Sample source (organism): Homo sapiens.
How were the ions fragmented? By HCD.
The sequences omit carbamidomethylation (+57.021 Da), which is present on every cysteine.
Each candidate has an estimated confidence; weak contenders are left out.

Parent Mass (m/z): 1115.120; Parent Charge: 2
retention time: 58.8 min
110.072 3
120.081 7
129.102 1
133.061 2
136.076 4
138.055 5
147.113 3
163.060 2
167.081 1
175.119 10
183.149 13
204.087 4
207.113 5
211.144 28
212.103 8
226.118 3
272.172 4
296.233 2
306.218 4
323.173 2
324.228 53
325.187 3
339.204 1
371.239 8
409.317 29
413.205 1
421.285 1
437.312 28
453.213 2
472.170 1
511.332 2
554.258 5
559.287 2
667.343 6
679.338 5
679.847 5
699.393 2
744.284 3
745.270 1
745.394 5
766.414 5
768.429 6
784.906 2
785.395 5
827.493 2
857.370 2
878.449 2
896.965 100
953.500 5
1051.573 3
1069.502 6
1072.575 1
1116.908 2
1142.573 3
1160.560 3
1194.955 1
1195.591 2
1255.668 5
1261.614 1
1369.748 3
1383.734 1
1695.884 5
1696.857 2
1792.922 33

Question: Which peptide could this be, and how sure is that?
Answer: LPLIPPQSQGFTAIVLTYDR, probability 99%

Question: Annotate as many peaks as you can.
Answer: 175.119: y1 | 453.213: y3 | 554.258: y4 | 667.343: y5 | 766.414: y6 | 1051.573: y9 | 1255.668: y11 | 1383.734: y12 | 1695.884: y15 | 1792.922: y16 | 896.965: y16++ | 953.500: y17++ | 211.144: b2 | 324.228: b3 | 437.312: b4 | 306.218: b3-H2O | 183.149: a2 | 296.233: a3 | 409.317: a4 | 226.118: internal PQ | 323.173: internal PPQ | 120.081: F immonium | 136.076: Y immonium